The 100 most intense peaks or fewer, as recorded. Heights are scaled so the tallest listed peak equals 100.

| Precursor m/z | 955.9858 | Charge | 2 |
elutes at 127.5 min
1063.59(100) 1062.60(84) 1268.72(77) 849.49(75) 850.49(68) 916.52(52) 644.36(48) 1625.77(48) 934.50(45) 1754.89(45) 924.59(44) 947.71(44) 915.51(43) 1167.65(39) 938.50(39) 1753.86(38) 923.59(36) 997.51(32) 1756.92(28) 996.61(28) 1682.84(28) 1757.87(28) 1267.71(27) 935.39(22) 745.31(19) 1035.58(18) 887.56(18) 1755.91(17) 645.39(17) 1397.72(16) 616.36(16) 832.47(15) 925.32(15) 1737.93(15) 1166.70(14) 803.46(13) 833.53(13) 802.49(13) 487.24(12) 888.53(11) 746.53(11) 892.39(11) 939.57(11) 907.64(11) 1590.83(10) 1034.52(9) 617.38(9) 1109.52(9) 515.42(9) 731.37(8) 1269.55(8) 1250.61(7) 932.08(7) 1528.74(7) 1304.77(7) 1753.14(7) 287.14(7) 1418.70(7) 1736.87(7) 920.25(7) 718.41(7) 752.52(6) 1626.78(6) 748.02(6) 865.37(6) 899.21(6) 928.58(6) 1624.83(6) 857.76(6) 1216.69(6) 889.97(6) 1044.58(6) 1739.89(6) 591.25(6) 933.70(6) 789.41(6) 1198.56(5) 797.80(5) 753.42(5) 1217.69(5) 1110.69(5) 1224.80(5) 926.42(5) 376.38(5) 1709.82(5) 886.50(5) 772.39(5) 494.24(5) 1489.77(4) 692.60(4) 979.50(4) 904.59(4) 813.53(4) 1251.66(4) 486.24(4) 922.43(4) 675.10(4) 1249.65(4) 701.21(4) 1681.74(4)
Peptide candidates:
1) [TMT6plex]-GPMETGLFPGSNATFR, 0.99
Elemental formula: C82[13C]4H132N21[15N]O25S | Explained intensity: 30% | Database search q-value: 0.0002 | Protein match: tRNA N(3)-cytidine methyltransferase METTL8, mitochondrial (METTL8, Q9H825) | Position in protein: 184-199 | Organism: Homo sapiens | Measured neutral mass: 1909.957 Da | Stretches of unproven order: P2-M3, S11-N12, A13-F15
Assignments:
287.14 b1
487.24 a3
494.24 y4
515.42 b3
591.25 y5-17
616.36 a4
644.36 b4
645.39 b4 M+1
745.31 b5
752.52 y7
802.49 b6
832.47 y8-17
849.49 y8
887.56 a7
915.51 b7
979.50 y9-17
996.61 y9
1044.58 b8-18
1062.60 b8
1109.52 y10
1110.69 y10 M+1
1166.70 y11
1216.69 b10
1217.69 b10 M+1
1249.65 y12-18
1250.61 y12-17
1251.66 y12-17 M+1
1267.71 y12
1624.83 y15
1736.87 b15

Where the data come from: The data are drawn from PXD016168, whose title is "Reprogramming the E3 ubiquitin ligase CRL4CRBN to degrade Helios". Sample from Homo sapiens. Experimental condition: run type: fraction series; strain: Jurkat; material: cells; health: T-cell acute lymphoblastic leukemia cell line; time: 4 hours; tmt channels: vehicle (DMSO) x3, ALV1 1 µM, ALV2 1 µM; fraction: 23. enzyme=trypsin. Run on Orbitrap Fusion Lumos, fragmented with CID. The fragment scans are low resolution (about ±0.5 m/z).